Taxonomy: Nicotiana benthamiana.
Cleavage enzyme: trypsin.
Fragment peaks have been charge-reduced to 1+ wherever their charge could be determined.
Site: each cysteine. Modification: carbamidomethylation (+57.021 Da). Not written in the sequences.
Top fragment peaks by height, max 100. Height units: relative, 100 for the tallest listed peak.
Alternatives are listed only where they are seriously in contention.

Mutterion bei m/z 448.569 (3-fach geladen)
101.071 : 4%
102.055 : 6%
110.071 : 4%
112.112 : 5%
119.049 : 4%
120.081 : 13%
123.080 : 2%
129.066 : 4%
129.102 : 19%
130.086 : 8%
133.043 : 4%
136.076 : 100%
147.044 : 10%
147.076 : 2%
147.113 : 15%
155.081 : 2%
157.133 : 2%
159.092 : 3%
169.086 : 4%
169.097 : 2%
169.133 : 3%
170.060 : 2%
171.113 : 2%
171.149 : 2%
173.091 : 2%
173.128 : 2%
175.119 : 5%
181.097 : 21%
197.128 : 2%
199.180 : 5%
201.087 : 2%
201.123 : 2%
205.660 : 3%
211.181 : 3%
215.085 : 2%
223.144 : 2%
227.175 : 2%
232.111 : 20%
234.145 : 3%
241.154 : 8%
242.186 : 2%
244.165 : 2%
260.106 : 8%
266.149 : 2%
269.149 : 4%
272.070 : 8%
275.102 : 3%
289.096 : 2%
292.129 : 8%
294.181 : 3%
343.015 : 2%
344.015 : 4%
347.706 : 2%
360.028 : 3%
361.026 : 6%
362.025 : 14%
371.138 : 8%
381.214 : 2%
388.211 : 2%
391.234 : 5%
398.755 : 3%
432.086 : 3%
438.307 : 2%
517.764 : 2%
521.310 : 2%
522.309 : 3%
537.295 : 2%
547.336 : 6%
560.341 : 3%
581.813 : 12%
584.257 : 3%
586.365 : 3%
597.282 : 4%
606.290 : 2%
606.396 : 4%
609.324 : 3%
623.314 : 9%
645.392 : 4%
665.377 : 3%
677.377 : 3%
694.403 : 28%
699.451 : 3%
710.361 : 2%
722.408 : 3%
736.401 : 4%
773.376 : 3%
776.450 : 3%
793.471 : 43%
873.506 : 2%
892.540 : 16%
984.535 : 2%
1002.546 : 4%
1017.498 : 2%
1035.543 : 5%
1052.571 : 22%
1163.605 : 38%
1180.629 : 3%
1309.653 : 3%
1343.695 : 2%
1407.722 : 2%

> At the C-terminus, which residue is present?
It is lysine (K).

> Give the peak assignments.
147.113 y1, 294.181 y2, 391.234 y3, 547.336 y4, 694.403 y5, 347.706 y5++, 793.471 y6, 892.540 y7, 1052.571 y8, 1180.629 y9, 292.129 b2, 129.102 y1-H2O, 130.086 y1-NH3, 677.377 y5-NH3, 776.450 y6-NH3, 1035.543 y8-NH3, 1163.605 y9-NH3, 275.102 b2-NH3, 1343.695 p, 232.111 internal CV-CO, 260.106 internal CV, 289.096 internal QC, 101.071 imm. Q, 120.081 imm. F, 133.043 imm. C(cam), 136.076 imm. Y

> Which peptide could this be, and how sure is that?
YQCVVFRPFK
Probability: 99%

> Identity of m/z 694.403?
The peak at m/z 694.403 is assigned to y5, which represents the last 5 residues (FRPFK), charge 1+.

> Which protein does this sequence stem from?
DNA-directed RNA polymerase subunit (LOC104232520, A0A1U7WZN0, Nicotiana sylvestris), residues 72 to 81 (other genes whose proteins hold it: 2).